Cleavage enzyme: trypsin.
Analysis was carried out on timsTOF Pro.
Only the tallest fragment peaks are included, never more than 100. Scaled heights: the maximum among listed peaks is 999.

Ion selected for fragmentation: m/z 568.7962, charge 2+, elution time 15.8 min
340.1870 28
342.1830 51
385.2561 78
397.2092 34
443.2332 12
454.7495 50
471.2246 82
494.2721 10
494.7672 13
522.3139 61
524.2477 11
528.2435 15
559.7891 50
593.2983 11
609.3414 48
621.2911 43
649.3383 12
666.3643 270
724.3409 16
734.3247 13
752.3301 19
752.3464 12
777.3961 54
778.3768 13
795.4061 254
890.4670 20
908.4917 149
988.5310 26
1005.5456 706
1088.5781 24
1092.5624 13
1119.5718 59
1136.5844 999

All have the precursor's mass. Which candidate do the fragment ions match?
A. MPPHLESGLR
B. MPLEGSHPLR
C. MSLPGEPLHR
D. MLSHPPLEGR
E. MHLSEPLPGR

Pick B, MPLEGSHPLR. How many b and y ions does each candidate match? 3 for A, 12 for B, 2 for C, 1 for D and 1 for E.

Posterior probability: 99%
Peak identities:
1136.5844 → parent
1005.5456 → y9
666.3643 → y6
795.4061 → y7
908.4917 → y8
471.2246 → b4
385.2561 → y3
522.3139 → y4
777.3961 → y7-H2O
342.1830 → b3
454.7495 → y8++
559.7891 → parent-H2O++
609.3414 → y5
397.2092 → int(PLEG)
340.1870 → int(PLE)
724.3409 → a7
528.2435 → b5
494.7672 → y9-NH3++
734.3247 → b7-H2O
778.3768 → y7-NH3
752.3464 → b7
649.3383 → y6-NH3
443.2332 → a4
494.2721 → y9-H2O++